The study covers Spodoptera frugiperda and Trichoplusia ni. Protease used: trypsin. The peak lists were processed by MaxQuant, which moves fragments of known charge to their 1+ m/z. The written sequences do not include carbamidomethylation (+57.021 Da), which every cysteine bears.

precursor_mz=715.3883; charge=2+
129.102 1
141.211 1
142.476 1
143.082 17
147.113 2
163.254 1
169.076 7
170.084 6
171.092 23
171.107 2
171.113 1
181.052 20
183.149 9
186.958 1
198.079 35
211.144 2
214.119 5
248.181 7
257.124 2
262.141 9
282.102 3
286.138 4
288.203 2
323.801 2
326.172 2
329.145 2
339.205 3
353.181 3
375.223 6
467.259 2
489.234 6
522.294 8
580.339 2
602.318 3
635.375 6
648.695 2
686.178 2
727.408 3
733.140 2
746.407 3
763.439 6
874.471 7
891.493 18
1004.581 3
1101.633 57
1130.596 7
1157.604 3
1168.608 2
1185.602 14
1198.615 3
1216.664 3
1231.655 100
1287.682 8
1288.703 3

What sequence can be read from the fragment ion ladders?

Neutral precursor mass: 1428.762 Da, from m/z 715.3883 at charge 2+.

Here is the y series, read from the C-terminus and starting from water plus a proton (19.018):
y1 147.113: +128.095 = K
y2 262.141: +115.028 = D
y3 375.223: +113.082 = L/I
y4 522.294: +147.071 = F
y5 635.375: +113.081 = L/I
y6 763.439: +128.064 = Q
y7 891.493: +128.054 = Q
y8 1004.581: +113.088 = L/I
y9 1101.633: +97.052 = P
y10 1216.664: +115.031 = D
y11 1287.682: +71.018 = A
Gap from the last y ion to MH+: 142.09 = maybe A + A

Starting from a proton (1.007), the b series reads from the N-terminus:
b 143.082: +142.075 = maybe A + A
b 214.119: +71.037 = A
b 329.145: +115.026 = D

Combined: {142.075}ADPLQQLFLDK. These steps give only the mass of each gap. L is written for L/I.

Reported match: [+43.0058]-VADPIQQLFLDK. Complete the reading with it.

[+43.0058]-V weighs 142.074, for the gap of 142.075.
The peptide's calculated mass is 1428.761 Da.

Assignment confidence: strong
Assignments: 129.102 is y1-18, 143.082 is b1, 147.113 is y1, 214.119 is b2, 262.141 is y2, 326.172 is int(DPI), 329.145 is b3, 339.205 is int(PIQ), 375.223 is y3, 467.259 is int(PIQQ), 522.294 is y4, 635.375 is y5, 746.407 is y6-17, 763.439 is y6, 874.471 is y7-17, 891.493 is y7, 1004.581 is y8, 1101.633 is y9, 1216.664 is y10, 1287.682 is y11